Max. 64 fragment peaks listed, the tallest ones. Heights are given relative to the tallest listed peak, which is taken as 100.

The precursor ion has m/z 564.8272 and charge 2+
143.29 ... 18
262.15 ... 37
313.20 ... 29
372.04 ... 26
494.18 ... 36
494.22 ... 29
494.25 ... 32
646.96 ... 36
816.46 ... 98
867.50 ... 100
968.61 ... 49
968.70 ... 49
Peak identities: y2+ at 262.15, y7+ at 816.46, b3+ at 313.20, b8+ at 867.50
Best candidate: GVRPTKVESR
Confidence: 0.60

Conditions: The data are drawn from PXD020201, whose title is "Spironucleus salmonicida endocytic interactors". Biological source: Spironucleus salmonicida. Sample conditions: extract: native anti-HA co-immunoprecipitation eluate. The peptides come from proteins digested with trypsin. Measured on Orbitrap Fusion Lumos.